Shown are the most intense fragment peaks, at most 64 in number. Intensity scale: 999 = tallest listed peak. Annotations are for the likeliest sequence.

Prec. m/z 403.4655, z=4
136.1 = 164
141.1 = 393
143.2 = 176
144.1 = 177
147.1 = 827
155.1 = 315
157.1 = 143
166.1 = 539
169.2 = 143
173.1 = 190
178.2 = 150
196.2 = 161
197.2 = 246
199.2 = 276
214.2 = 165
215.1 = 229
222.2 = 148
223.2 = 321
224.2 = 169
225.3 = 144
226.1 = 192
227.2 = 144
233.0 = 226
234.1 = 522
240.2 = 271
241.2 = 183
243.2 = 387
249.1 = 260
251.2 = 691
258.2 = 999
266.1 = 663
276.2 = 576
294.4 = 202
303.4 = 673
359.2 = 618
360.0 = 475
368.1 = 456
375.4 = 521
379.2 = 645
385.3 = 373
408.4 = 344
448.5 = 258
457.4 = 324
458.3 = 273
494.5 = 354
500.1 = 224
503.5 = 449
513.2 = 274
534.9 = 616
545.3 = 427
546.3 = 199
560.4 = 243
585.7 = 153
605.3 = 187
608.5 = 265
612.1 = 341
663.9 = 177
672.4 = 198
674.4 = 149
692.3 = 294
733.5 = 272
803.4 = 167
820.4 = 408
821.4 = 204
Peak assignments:
y1 +K: 147.1
y2 +E: 276.2
y3²⁺ +D: 196.2
y5 +WR: 733.5
y6 +S: 820.4
y7²⁺ +K(cam): 503.5
y8²⁺ +N: 560.4
b2 +IH: 251.2
b3 +Q: 379.2
a2: 223.2
y6 iso1: 821.4
Call: IHQLNK(cam)SWRDEK [0.85]
Theoretical neutral mass: 1609.8325 Da
Share of listed intensity explained: 23%
Bond coverage: 9 of 11
Protein: Serine/threonine-protein kinase tousled-like 1 (TLK1, Q9UKI8)
Order not fixed by the main ion series: I1-H2, W8-R9

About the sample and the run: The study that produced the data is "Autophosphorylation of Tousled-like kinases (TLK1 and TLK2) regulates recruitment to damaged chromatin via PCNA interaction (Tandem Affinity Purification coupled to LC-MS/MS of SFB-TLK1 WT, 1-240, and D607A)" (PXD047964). This sample is of Homo sapiens origin. The study asks how Tousled-like kinases TLK1 and TLK2 are recruited to damaged chromatin and how autophosphorylation regulates this. Tandem affinity purification of SFB-tagged TLK1 wild type, an N-terminal fragment (1-240) and a catalytically inactive mutant (D607A) from transiently transfected HEK293T cells was followed by LC-MS/MS to compare interactors, in technical duplicates. Conditions of this sample: strain: HEK293T; material: cells; treatment: tandem affinity purification with SFB-TLK1 bait; extract: streptavidin and S-protein affinity purified complexes. The digestion used trypsin. Measurements were performed with Orbitrap Fusion Lumos as the instrument. Fragments were measured at unit resolution, so match them within 0.5 m/z.